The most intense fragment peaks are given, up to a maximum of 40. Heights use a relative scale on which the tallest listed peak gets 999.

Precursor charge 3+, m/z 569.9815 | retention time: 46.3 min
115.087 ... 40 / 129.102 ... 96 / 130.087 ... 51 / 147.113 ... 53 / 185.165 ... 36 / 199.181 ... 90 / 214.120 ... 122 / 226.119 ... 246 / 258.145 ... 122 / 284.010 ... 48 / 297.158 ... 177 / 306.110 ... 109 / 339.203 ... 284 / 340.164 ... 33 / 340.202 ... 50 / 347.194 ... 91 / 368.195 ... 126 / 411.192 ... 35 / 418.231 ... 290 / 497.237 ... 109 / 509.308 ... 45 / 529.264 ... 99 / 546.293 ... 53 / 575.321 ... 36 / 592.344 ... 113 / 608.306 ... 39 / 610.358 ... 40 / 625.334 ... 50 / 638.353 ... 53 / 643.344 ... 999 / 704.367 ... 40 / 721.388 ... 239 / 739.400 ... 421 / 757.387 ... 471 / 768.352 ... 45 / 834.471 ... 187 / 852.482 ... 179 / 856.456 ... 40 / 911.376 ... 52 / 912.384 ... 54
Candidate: TPLQGLEIVNPQAAEK, probability 99%
Chemical formula: C75H126N20O25
Monoisotopic mass: 1706.9203 Da
Error: +1.4 ppm
Matched intensity: 88%
Backbone bonds with an ion: 9 of 15
Precursor neutral mass: 1706.923 Da
Order taken from the database: T1-L6, A14-E15
Peak labels:
- 643.344: y6
- 757.387: y7
- 739.400: b7
- 418.231: y4
- 339.203: internal PLQ
- 226.119: internal PQ
- 721.388: b7-H2O
- 834.471: b8-H2O
- 852.482: b8
- 297.158: internal PQA
- 368.195: internal PQAA
- 258.145: y2-H2O
- 214.120: internal VN
- 592.344: b6-H2O
- 497.237: internal PQAAE
- 529.264: y5-NH3
- 129.102: y1-H2O
- 347.194: y3
- 147.113: y1
- 546.293: y5
- 638.353: internal PLQGLE
- 130.087: y1-NH3
- 625.334: y6-H2O
- 509.308: internal PLQGL
- 856.456: y8
- 610.358: b6
- 340.164: internal NPQ

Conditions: Organism of origin: Homo sapiens. Ion dissociation was performed by HCD.